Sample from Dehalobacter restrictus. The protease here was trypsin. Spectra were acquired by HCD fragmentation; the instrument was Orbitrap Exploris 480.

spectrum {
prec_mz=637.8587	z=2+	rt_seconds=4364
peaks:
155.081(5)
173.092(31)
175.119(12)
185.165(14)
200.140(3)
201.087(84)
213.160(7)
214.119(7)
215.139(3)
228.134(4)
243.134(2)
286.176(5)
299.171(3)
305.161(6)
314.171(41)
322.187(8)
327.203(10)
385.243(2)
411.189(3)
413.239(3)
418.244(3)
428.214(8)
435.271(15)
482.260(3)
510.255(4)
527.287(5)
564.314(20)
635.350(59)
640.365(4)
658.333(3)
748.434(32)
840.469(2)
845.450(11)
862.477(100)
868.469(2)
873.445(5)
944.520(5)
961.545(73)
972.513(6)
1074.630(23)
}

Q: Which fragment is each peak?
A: {"173.092": "a2", "175.119": "y1", "185.165": "int IV-CO", "200.140": "int NL-CO", "201.087": "b2", "213.160": "int IV", "214.119": "int VN", "215.139": "int EI-CO", "228.134": "int NL", "243.134": "int EI", "286.176": "a3", "299.171": "int NLA", "305.161": "y2-NH3", "314.171": "b3", "322.187": "y2", "327.203": "int IVN", "385.243": "a4", "413.239": "b4", "418.244": "y3-NH3", "428.214": "int NLAE", "435.271": "y3", "510.255": "b5-NH3", "527.287": "b5", "564.314": "y4", "635.350": "y5", "640.365": "b6", "748.434": "y6", "845.450": "y7-NH3", "862.477": "y7", "944.520": "y8-NH3", "961.545": "y8", "1074.630": "y9"}

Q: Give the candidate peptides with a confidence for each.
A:
#1 AEIVNLAEIFR 0.99

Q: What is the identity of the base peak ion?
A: The ion y7 accounts for m/z 862.477: the last 7 residues (NLAEIFR), charge 1+.